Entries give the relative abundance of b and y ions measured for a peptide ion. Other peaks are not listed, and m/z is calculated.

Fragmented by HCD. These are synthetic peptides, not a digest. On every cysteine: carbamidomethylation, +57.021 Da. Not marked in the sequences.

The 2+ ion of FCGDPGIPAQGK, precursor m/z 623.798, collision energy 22
• 147.113 : 1 y1
• 204.134 : 8 y2
• 308.106 : 52 b2
• 332.193 : 3 y3
• 365.128 : 6 b3
• 384.224 : 3 y8++
• 403.230 : 2 y4
• 480.155 : 63 b4
• 500.283 : 94 y5
• 550.264 : 15 y11++
• 577.208 : 2 b5
• 613.367 : 2 y6
• 634.229 : 3 b6
• 670.388 : 4 y7
• 747.313 : 66 b7
• 767.441 : 100 y8
• 844.366 : 1 b8
• 882.468 : 6 y9
• 915.403 : 2 b9
• 939.489 : 56 y10
• 1043.462 : 5 b10
• 1099.520 : 2 y11
• 1100.483 : 1 b11

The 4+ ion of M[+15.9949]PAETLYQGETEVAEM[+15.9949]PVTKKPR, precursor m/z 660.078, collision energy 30
• 245.095 : 6 b2
• 272.172 : 9 y2
• 316.133 : 4 b3
• 400.267 : 6 y3
• 413.269 : 9 y7++
• 445.175 : 5 b4
• 486.787 : 12 y8++
• 501.273 : 4 y13+++
• 528.362 : 3 y4
• 546.223 : 12 b5
• 551.308 : 20 y9++
• 586.826 : 82 y10++
• 629.409 : 7 y5
• 636.361 : 78 y11++
• 659.307 : 59 b6
• 660.335 : 100 y17+++
• 700.882 : 48 y12++
• 751.406 : 67 y13++
• 815.927 : 11 y14++
• 822.370 : 32 b7
• 825.531 : 32 y7
• 844.438 : 52 y15++
• 950.429 : 18 b8
• 972.566 : 4 y8
• 1007.450 : 8 b9
• 1136.493 : 5 b10
• 1172.646 : 4 y10

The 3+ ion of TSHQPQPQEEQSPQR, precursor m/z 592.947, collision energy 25
• 175.119 : 3 y1
• 189.087 : 1 b2
• 200.619 : 3 y3++
• 244.135 : 1 y4++
• 276.132 : 1 b5++
• 303.178 : 1 y2
• 308.164 : 1 y5++
• 340.162 : 16 b6++
• 372.685 : 1 y6++
• 388.688 : 7 b7++
• 400.230 : 17 y3
• 437.207 : 1 y7++
• 452.717 : 14 b8++
• 454.204 : 22 b4
• 487.262 : 23 y4
• 501.236 : 1 y8++
• 517.239 : 14 b9++
• 549.762 : 100 y9++
• 551.257 : 5 b5
• 581.760 : 10 b10++
• 613.792 : 1 y10++
• 615.321 : 22 y5
• 645.789 : 7 b11++
• 662.318 : 7 y11++
• 679.316 : 65 b6
• 689.305 : 4 b12++
• 726.347 : 3 y12++
• 744.363 : 21 y6
• 776.369 : 1 b7
• 794.877 : 1 y13++
• 838.393 : 1 y14++
• 873.406 : 33 y7
• 904.427 : 4 b8
• 1001.465 : 4 y8
• 1033.470 : 2 b9
• 1098.517 : 14 y9
• 1162.512 : 2 b10
• 1377.603 : 1 b12

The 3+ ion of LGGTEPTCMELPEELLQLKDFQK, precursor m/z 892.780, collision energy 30
• 147.113 : 11 y1
• 171.113 : 19 b2
• 228.134 : 14 b3
• 275.171 : 7 y2
• 329.182 : 18 b4
• 422.240 : 12 y3
• 453.756 : 3 y7++
• 458.225 : 28 b5
• 510.298 : 7 y8++
• 537.267 : 26 y4
• 566.840 : 4 y9++
• 631.361 : 4 y10++
• 656.325 : 4 b7
• 665.362 : 25 y5
• 695.882 : 2 y11++
• 744.409 : 48 y12++
• 778.446 : 25 y6
• 800.951 : 13 y13++
• 816.356 : 4 b8
• 865.472 : 15 y14++
• 906.504 : 21 y7
• 930.992 : 12 y15++
• 947.396 : 3 b9
• 1011.008 : 16 y16++
• 1019.588 : 23 y8
• 1061.532 : 10 y17++
• 1076.439 : 12 b10
• 1110.058 : 100 y18++
• 1132.672 : 9 y9
• 1174.579 : 4 y19++
• 1189.523 : 12 b11
• 1261.715 : 8 y10
• 1282.125 : 4 y22++
• 1390.758 : 5 y11
• 1487.810 : 75 y12
• 1544.661 : 5 b14
• 1600.895 : 10 y13

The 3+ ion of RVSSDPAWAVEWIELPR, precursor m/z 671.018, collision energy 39
• 175.119 : 74 y1
• 272.172 : 52 y2
• 321.664 : 9 b6++
• 385.256 : 34 y3
• 450.222 : 18 b8++
• 485.741 : 12 b9++
• 514.298 : 41 y4
• 545.268 : 100 b5
• 627.382 : 48 y5
• 685.367 : 26 y11++
• 713.358 : 97 b7
• 813.462 : 60 y6
• 899.437 : 21 b8
• 942.504 : 55 y7
• 970.474 : 30 b9
• 1041.573 : 30 y8
• 1069.542 : 9 b10
• 1112.610 : 18 y9
• 1198.585 : 16 b11

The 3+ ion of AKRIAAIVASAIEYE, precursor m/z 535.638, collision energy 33
• 148.060 : 100 y1
• 311.124 : 67 y2
• 362.745 : 4 b7++
• 412.279 : 14 b8++
• 447.798 : 15 b9++
• 491.314 : 33 b10++
• 526.832 : 50 b11++
• 583.374 : 12 b12++
• 611.399 : 6 b6
• 647.896 : 12 b13++
• 724.483 : 14 b7
• 729.427 : 5 b14++
• 767.435 : 6 y14++
• 823.551 : 10 b8
• 894.588 : 8 b9
• 981.620 : 5 b10
• 1052.657 : 23 b11

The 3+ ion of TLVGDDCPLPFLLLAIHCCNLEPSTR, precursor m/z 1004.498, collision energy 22
• 175.119 : 2 y1
• 215.139 : 100 b2
• 314.207 : 49 b3
• 371.229 : 10 b4
• 460.251 : 14 y4
• 486.256 : 16 b5
• 601.283 : 18 b6
• 637.274 : 4 y10++
• 693.816 : 2 y11++
• 729.335 : 4 y12++
• 761.313 : 23 b7
• 785.877 : 3 y13++
• 842.419 : 3 y14++
• 898.961 : 2 y15++
• 938.505 : 1 b17++
• 976.452 : 1 y8
• 1021.022 : 18 y17++
• 1077.564 : 2 y18++
• 1126.090 : 46 y19++
• 1136.482 : 2 y9
• 1206.105 : 14 y20++
• 1263.619 : 9 y21++
• 1273.541 : 3 y10
• 1276.621 : 1 b22++
• 1321.132 : 5 y22++
• 1349.643 : 26 y23++
• 1386.625 : 1 y11
• 1399.177 : 6 y24++

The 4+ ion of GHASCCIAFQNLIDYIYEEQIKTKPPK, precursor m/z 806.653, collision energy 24
• 147.113 : 3 y1
• 171.113 : 3 y3++
• 195.088 : 4 b2
• 244.166 : 4 y2
• 337.113 : 12 b6++
• 341.218 : 21 y3
• 393.655 : 33 b7++
• 429.173 : 40 b8++
• 502.707 : 17 b9++
• 513.187 : 4 b5
• 566.737 : 14 b10++
• 623.758 : 30 b11++
• 673.218 : 26 b6
• 680.300 : 52 b12++
• 736.842 : 6 b13++
• 737.419 : 10 y12++
• 740.735 : 8 y18+++
• 786.302 : 33 b7
• 789.758 : 12 y19+++
• 813.437 : 4 y20+++
• 818.951 : 20 y13++
• 857.339 : 59 b8
• 876.464 : 80 y14++
• 933.006 : 100 y15++
• 989.548 : 25 y16++
• 1004.408 : 12 b9
• 1046.570 : 58 y17++
• 1110.599 : 30 y18++
• 1184.133 : 21 y19++
• 1219.652 : 16 y20++

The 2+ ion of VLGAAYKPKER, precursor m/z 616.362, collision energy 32
• 175.119 : 20 y1
• 213.160 : 25 b2
• 270.181 : 27 b3
• 304.162 : 3 y2
• 329.206 : 3 y5++
• 341.218 : 9 b4
• 410.737 : 6 y6++
• 412.255 : 8 b5
• 432.257 : 2 y3
• 446.256 : 16 y7++
• 481.775 : 16 y8++
• 510.285 : 100 y9++
• 529.306 : 72 b10++
• 529.309 : 72 y4
• 566.827 : 72 y10++
• 575.319 : 5 b6
• 657.404 : 35 y5
• 703.414 : 1 b7
• 820.468 : 46 y6
• 891.505 : 42 y7
• 962.542 : 10 y8
• 1019.563 : 96 y9
• 1057.604 : 3 b10
• 1132.647 : 5 y10

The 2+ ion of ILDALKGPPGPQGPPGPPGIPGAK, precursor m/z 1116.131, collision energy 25
• 342.202 : 6 b3
• 372.224 : 100 y4
• 413.239 : 33 b4
• 526.324 : 26 b5
• 639.382 : 5 y7
• 654.419 : 16 b6
• 711.440 : 41 b7
• 736.435 : 11 y8
• 760.915 : 6 y17++
• 789.425 : 6 y18++
• 853.473 : 14 y19++
• 945.533 : 22 y21++
• 987.562 : 13 y11
• 1044.584 : 10 y12
• 1244.700 : 10 b13
• 1269.695 : 5 y14
• 1423.769 : 7 y16
• 1495.827 : 7 b16
• 1520.822 : 29 y17
• 1577.844 : 39 y18
• 1860.038 : 17 b20